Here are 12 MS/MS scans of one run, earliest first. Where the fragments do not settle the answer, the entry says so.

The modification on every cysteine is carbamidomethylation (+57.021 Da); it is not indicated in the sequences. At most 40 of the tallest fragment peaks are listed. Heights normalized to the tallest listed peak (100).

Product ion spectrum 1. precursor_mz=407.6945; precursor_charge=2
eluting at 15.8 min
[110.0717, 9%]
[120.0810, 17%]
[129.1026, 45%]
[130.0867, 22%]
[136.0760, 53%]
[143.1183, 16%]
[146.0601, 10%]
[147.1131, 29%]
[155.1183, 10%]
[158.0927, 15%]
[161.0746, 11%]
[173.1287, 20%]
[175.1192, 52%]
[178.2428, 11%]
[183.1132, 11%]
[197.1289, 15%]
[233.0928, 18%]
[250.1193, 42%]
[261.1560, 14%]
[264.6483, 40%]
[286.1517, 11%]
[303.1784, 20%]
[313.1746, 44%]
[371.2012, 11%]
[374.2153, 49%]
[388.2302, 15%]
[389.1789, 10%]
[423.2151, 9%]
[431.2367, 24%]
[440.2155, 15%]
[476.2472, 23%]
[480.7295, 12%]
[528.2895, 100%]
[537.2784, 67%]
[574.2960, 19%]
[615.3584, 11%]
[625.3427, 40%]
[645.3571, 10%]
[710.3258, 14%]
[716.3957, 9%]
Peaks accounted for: 136.0760 (imm. Y) | 158.0927 (y1-NH3) | 175.1192 (y1) | 250.1193 (a2) | 286.1517 (y3-NH3) | 303.1784 (y3) | 374.2153 (y4) | 537.2784 (y5)
Sequences that fit:
1) NYYAGAR (firm)

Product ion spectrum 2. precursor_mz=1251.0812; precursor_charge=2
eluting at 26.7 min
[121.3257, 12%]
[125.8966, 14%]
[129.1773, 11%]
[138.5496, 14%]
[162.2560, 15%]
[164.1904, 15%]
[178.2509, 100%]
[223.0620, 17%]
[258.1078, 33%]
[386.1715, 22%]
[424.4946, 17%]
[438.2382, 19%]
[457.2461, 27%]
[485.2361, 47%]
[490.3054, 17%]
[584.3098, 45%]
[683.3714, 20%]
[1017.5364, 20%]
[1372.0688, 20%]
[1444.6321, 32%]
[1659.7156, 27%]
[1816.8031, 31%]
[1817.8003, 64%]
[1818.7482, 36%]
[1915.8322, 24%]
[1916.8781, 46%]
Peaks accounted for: 258.1078 (b3) | 386.1715 (b4) | 457.2461 (a5) | 485.2361 (b5) | 584.3098 (b6) | 683.3714 (b7) | 1444.6321 (y16) | 1659.7156 (y19) | 1817.8003 (y21) | 1916.8781 (y22)
Sequences that fit:
1) AGEQVVVGTGSASTGSTGN(deam)TGSTSSSGR at M+1 (good)

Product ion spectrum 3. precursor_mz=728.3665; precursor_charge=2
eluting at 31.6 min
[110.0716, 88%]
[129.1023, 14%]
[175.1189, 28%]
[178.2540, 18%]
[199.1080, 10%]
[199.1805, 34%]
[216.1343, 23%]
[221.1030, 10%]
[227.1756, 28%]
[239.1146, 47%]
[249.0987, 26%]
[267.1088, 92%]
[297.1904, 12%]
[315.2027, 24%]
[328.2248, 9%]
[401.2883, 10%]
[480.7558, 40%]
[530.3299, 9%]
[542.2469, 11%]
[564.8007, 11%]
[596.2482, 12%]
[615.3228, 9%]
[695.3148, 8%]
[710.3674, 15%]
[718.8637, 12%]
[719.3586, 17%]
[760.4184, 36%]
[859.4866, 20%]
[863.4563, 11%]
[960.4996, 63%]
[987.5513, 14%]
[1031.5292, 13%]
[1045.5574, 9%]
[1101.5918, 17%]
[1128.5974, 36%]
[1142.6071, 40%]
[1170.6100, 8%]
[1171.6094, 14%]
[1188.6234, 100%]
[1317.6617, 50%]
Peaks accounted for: 110.0716 (imm. H) | 175.1189 (y1) | 199.1805 (int LI-CO) | 227.1756 (int LI) | 239.1146 (a2) | 249.0987 (b2-H2O) | 267.1088 (b2) | 401.2883 (y3) | 530.3299 (y4) | 596.2482 (b5) | 695.3148 (b6) | 718.8637 (precursor-H2O++) | 719.3586 (precursor-NH3++) | 760.4184 (y6) | 859.4866 (y7) | 987.5513 (y8) | 1101.5918 (y9) | 1170.6100 (y10-H2O) | 1171.6094 (y10-NH3) | 1188.6234 (y10) | 1317.6617 (y11)
Sequences that fit:
1) HESNQVTEELIR at M+1 (firm)

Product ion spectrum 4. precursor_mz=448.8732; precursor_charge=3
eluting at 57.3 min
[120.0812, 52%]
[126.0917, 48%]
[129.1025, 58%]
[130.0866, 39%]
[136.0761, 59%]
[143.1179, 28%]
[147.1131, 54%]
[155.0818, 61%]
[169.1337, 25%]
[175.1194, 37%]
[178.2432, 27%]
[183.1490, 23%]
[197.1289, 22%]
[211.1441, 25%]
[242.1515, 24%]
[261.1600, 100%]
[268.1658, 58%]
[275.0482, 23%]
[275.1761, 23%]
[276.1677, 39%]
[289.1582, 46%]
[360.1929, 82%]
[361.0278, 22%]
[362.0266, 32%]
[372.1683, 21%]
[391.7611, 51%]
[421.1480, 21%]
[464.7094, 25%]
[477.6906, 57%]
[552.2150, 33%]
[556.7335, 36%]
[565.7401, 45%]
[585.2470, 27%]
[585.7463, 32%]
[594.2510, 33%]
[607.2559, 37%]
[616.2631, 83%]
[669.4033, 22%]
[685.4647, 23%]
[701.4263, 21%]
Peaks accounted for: 129.1025 (y1-H2O) | 130.0866 (y1-NH3) | 147.1131 (y1) | 197.1289 (b2-H2O) | 464.7094 (y7++) | 556.7335 (y9-H2O++) | 565.7401 (y9++) | 607.2559 (y10-H2O++) | 616.2631 (y10++)
Sequences that fit:
1) ITSDLQEEIMK plus a calcium ion in place of two protons (+37.947 Da), site not determined (tentative)

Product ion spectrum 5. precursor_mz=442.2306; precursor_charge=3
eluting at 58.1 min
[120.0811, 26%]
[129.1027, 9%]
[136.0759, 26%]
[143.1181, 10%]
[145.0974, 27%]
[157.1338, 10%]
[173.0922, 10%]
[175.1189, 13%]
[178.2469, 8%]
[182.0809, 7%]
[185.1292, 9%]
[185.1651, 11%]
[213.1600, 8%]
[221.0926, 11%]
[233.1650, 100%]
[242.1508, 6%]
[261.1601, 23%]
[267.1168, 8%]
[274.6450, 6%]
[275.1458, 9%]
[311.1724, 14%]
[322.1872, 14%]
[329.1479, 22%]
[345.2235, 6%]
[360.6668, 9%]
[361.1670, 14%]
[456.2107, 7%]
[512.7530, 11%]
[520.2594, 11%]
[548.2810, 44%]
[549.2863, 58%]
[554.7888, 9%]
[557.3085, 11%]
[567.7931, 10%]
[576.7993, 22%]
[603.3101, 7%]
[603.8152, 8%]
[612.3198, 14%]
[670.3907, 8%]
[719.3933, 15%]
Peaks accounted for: -
Sequences that fit: none found

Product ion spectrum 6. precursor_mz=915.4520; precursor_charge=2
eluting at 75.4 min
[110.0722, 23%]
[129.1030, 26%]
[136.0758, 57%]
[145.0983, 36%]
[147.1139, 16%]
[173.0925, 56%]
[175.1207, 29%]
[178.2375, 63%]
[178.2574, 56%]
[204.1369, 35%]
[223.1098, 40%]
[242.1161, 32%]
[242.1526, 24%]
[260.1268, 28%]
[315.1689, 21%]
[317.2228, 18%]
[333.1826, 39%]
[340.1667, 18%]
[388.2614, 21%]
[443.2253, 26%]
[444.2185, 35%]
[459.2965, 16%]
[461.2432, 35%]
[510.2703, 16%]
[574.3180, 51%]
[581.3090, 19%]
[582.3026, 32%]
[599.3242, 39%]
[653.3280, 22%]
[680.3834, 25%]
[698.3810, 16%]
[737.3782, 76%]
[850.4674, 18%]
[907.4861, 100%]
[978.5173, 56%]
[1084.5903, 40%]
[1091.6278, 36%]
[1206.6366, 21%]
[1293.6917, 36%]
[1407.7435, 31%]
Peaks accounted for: 129.1030 (y1-H2O) | 136.0758 (imm. Y) | 145.0983 (a2) | 147.1139 (y1) | 173.0925 (b2) | 204.1369 (y2) | 242.1161 (b3-H2O) | 242.1526 (int LQ) | 260.1268 (b3) | 315.1689 (y3-H2O) | 333.1826 (y3) | 443.2253 (y4-H2O) | 444.2185 (y4-NH3) | 461.2432 (y4) | 574.3180 (y5) | 737.3782 (y6) | 850.4674 (y7) | 907.4861 (y8) | 978.5173 (y9) | 1091.6278 (y10) | 1206.6366 (y11) | 1293.6917 (y12) | 1407.7435 (y13)
Sequences that fit:
1) TASYNSDLAGIYLQEGK (firm)

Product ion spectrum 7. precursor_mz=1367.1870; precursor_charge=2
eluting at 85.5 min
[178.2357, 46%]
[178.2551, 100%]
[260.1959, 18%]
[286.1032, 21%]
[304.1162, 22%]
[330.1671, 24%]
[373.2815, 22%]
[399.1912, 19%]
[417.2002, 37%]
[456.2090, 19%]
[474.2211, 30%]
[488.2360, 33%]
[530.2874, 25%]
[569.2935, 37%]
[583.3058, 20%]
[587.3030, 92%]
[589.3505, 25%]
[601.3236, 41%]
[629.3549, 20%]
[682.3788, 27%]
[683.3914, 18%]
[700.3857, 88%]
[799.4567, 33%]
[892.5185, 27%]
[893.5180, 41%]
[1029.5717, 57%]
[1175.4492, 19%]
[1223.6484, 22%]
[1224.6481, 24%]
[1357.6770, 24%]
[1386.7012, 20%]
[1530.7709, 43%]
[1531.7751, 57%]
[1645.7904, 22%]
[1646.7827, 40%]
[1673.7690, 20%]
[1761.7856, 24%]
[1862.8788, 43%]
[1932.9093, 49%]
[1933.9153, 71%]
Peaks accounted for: 260.1959 (y2) | 286.1032 (int SSE-H2O) | 304.1162 (int SSE) | 330.1671 (int SEL) | 373.2815 (y3) | 417.2002 (int SSEL) | 456.2090 (b5-H2O) | 474.2211 (b5) | 569.2935 (b6-H2O) | 587.3030 (b6) | 589.3505 (y5) | 682.3788 (b7-H2O) | 700.3857 (b7) | 799.4567 (b8) | 892.5185 (y8) | 893.5180 (y8 iso1) | 1029.5717 (y9) | 1223.6484 (y11) | 1224.6481 (y11 iso1) | 1357.6770 (precursor-NH3++) | 1386.7012 (y12) | 1530.7709 (y14) | 1531.7751 (y14 iso1) | 1645.7904 (y15) | 1646.7827 (y15 iso1) | 1932.9093 (y18) | 1933.9153 (y18 iso1)
Sequences that fit:
1) AVSSELLVATDDGSYGHHGFVTDLLK at M+2 (firm)

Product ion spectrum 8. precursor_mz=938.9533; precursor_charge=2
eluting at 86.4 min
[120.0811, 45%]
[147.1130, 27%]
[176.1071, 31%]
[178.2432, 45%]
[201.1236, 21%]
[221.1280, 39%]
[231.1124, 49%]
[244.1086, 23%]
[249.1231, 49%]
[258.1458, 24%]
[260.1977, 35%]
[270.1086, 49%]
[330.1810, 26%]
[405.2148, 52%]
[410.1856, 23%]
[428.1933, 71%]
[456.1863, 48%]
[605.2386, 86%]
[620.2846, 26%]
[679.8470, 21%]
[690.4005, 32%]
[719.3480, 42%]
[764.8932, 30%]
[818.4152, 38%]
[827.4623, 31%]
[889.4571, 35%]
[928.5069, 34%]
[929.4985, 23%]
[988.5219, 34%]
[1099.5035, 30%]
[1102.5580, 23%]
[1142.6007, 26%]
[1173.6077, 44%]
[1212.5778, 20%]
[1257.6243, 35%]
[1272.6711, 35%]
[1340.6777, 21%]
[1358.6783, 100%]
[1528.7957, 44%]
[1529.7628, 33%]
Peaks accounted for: 270.1086 (int PDG) | 456.1863 (int PDGW) | 605.2386 (y5) | 620.2846 (b6) | 719.3480 (b7) | 818.4152 (b8) | 889.4571 (b9) | 988.5219 (b10) | 1102.5580 (b11) | 1173.6077 (b12) | 1257.6243 (y12) | 1272.6711 (b13)
Sequences that fit:
1) ADAPHQVVAVNAVPDGWM (good)

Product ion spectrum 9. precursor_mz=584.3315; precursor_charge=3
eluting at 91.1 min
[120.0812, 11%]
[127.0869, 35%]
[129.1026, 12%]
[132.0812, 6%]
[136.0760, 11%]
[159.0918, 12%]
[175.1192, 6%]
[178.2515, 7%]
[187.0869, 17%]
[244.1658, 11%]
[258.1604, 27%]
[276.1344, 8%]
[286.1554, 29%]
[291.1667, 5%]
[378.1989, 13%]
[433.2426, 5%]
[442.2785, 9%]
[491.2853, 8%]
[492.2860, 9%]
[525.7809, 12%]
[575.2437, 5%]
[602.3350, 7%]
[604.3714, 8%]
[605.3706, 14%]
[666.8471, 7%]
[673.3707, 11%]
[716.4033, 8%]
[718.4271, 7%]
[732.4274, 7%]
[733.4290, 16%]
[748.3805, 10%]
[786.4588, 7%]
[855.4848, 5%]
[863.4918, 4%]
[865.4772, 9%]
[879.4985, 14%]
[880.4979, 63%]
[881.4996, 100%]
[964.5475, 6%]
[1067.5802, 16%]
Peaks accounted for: 129.1026 (y1-H2O) | 244.1658 (y2) | 602.3350 (y6) | 673.3707 (y7) | 786.4588 (y8) | 865.4772 (b8) | 964.5475 (b9)
Sequences that fit:
1) VPELIQQGVIAGGMIPK at M+1 (fair)
2) VPELIQ(deam)QGVIAGGMIPK (speculative)
3) VPELIQQ(deam)GVIAGGMIPK (speculative)
The 1 Da shift has two readings: isotope or deamidation.

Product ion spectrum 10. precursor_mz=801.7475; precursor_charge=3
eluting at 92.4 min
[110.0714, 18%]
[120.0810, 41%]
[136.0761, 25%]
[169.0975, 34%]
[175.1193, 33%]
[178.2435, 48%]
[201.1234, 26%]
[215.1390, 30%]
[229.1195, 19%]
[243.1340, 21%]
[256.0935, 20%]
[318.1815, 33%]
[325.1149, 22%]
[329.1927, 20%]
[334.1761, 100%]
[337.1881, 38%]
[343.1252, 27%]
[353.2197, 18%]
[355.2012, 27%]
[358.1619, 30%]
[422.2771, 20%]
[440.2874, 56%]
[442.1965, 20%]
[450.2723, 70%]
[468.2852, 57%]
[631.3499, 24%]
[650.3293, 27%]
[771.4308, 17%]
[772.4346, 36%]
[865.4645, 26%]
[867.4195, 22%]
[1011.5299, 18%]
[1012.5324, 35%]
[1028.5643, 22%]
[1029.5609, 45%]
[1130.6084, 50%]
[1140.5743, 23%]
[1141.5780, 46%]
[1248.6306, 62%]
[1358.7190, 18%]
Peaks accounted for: 136.0761 (imm. Y) | 175.1193 (y1) | 867.4195 (y7) | 1248.6306 (y12)
Sequences that fit:
1) QATAALQQNNLPAAAAYLEEASR at M+2 (speculative)
2) IGGETGGGAELTPEGRSLVQRYR (speculative)
The evidence is split between these peptides.

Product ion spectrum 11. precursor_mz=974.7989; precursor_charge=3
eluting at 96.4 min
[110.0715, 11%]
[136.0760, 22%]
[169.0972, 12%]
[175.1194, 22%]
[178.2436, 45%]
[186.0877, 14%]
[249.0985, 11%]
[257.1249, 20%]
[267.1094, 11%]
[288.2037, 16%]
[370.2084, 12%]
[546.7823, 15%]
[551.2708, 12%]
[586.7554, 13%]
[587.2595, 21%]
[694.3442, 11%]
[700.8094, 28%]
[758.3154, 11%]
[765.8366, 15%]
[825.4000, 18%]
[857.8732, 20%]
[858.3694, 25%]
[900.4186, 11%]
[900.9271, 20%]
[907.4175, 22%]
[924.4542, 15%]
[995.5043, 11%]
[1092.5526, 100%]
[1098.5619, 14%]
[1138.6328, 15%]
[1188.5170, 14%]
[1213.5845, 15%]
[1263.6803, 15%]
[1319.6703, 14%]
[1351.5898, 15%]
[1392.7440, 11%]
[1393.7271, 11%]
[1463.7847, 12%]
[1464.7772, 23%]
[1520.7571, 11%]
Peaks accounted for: 110.0715 (imm. H) | 136.0760 (imm. Y) | 175.1194 (y1) | 1098.5619 (y10) | 1188.5170 (b10) | 1213.5845 (y11) | 1351.5898 (b11)
Sequences that fit:
1) HLETLSDNYDYMIIDSEAGLEHISR at M+1 (tentative)

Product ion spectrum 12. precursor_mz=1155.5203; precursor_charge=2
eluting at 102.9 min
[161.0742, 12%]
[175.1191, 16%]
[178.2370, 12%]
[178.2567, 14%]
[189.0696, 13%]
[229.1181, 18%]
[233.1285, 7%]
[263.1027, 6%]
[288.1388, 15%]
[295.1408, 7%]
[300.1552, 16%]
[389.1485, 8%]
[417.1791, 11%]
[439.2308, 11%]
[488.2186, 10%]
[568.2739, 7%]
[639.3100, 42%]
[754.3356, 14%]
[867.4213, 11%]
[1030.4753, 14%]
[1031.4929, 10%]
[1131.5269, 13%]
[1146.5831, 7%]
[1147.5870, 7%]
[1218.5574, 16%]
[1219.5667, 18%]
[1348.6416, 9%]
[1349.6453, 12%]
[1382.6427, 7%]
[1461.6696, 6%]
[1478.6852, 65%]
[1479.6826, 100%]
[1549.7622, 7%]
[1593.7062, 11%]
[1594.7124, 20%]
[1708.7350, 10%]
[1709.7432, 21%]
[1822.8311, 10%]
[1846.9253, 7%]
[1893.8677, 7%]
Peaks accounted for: 161.0742 (a2) | 175.1191 (y1) | 189.0696 (b2) | 229.1181 (int VE) | 288.1388 (b3) | 300.1552 (int VEA) | 417.1791 (b4) | 439.2308 (y3) | 488.2186 (b5) | 568.2739 (y4) | 639.3100 (y5) | 754.3356 (y6) | 867.4213 (y7) | 1030.4753 (y8) | 1131.5269 (y9) | 1218.5574 (y10) | 1219.5667 (y10 iso1) | 1461.6696 (y12-NH3) | 1478.6852 (y12) | 1479.6826 (y12 iso1) | 1593.7062 (y13) | 1594.7124 (y13 iso1) | 1708.7350 (y14) | 1709.7432 (y14 iso1)
Sequences that fit:
1) GMVEALDDPYSTYLDAETYR at M+1 (firm)

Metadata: Sampled organism(s): Moorella thermoacetica ATCC 39073. Proteomics of the Moorella thermoacetica-CdS photosynthetic biohybrid system, aiming to clarify electron transport, CO2 fixation and energy production. Enzymatic digestion was performed using trypsin. Spectra from Orbitrap Fusion Lumos, fragmentation method HCD.